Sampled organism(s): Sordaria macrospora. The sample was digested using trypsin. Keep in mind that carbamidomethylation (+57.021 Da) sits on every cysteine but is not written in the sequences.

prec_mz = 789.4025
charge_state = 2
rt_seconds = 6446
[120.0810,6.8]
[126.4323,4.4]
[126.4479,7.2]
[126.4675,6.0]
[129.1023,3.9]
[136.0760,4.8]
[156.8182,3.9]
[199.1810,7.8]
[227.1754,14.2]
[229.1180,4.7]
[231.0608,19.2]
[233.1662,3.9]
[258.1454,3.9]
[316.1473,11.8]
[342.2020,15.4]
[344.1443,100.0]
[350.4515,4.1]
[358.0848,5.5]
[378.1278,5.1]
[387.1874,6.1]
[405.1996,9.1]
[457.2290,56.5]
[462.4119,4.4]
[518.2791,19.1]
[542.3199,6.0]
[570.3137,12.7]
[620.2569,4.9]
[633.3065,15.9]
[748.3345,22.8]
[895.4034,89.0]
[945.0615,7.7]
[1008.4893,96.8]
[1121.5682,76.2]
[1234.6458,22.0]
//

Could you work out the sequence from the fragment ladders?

Precursor m/z 789.4025 at 2+ works out to 1576.790 Da neutral mass.

y series, reading in from the C-terminus, initial value water plus a proton (19.018):
y 405.1996: +386.1818 = residues not identified by this step
y 518.2791: +113.0795 = L/I
y 633.3065: +115.0274 = D
y 748.3345: +115.0280 = D
y 895.4034: +147.0689 = F
y 1008.4893: +113.0859 = L/I
y 1121.5682: +113.0789 = L/I
y 1234.6458: +113.0776 = L/I
From: last y ion; to: whole peptide (MH+); difference: 343.15 = residues not identified by this step

b series, read from the N-terminus, beginning at a proton (1.007):
b2 231.0608: +230.0535 = perhaps D + D
b3 344.1443: +113.0835 = L/I
b4 457.2290: +113.0847 = L/I
b5 570.3137: +113.0847 = L/I

Putting the steps together: [230.0535 Da]LLLLFDDL[386.1818 Da]. This is not a full sequence. L = Leu or Ile.

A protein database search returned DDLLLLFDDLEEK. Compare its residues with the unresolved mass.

DD weighs 230.054, for the gap of 230.0535.
EEK weighs 386.180, for the gap of 386.1818.
Whole peptide: calculated 1576.787 Da, measured 1576.790.

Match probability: 99%
Labelled peaks: 120.0810 imm. F, 129.1023 y1-18, 199.1810 int. LL-28, 227.1754 int. LL, 229.1180 int. DL, 231.0608 b2, 258.1454 y2-18, 316.1473 a3, 342.2020 int. DLL, 344.1443 b3, 378.1278 int. FDD, 387.1874 y3-18, 405.1996 y3, 457.2290 b4, 518.2791 y4, 542.3199 a5, 570.3137 b5, 633.3065 y5, 748.3345 y6, 895.4034 y7, 1008.4893 y8, 1121.5682 y9, 1234.6458 y10